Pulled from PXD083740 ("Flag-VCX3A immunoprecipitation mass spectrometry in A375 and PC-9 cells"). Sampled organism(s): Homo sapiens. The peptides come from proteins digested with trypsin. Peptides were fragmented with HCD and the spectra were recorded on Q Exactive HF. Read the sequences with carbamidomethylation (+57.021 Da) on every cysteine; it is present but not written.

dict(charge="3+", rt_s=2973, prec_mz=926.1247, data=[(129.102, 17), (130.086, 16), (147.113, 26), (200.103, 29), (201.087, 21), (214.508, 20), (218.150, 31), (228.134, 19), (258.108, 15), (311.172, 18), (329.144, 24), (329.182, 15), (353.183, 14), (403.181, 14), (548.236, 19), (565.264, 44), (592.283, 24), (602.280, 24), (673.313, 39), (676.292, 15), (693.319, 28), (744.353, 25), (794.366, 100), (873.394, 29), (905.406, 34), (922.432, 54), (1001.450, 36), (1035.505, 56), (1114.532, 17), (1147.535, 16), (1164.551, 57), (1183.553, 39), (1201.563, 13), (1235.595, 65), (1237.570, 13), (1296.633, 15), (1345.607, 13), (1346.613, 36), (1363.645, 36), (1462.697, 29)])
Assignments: 794.366 (y6) | 1235.595 (y10) | 1164.551 (y9) | 1035.505 (y8) | 922.432 (y7) | 565.264 (y4) | 673.313 (b7) | 1183.553 (b12-H2O) | 1001.450 (b10) | 1363.645 (y11) | 1346.613 (y11-NH3) | 905.406 (y7-NH3) | 218.150 (y2) | 1462.697 (y12) | 873.394 (b9) | 200.103 (int(QA)) | 693.319 (y5) | 147.113 (y1) | 744.353 (b8) | 329.144 (int(AEQ)) | 602.280 (b6) | 201.087 (int(AE)) | 228.134 (int(VQ)) | 548.236 (y4-NH3) | 1114.532 (b11) | 129.102 (y1-H2O) | 130.086 (y1-NH3) | 1147.535 (y9-NH3) | 676.292 (y5-NH3) | 1296.633 (b13-H2O) | 258.108 (int(EQ)) | 329.182 (y3-H2O) | 403.181 (b4) | 1201.563 (b12)
Likeliest peptide: VSTDQAAAEQLSLVQAELQTQW(diox)EAK 0.90
Chemical formula: C118H190N32O45
Calculated mass: 2775.3563 Da
Precursor error: -1.4 ppm
Backbone bonds with an ion: 19 of 24
Measured neutral mass: 2775.352 Da
Residues whose order the peaks leave open: V1-D4, Q5-A6, W22-E23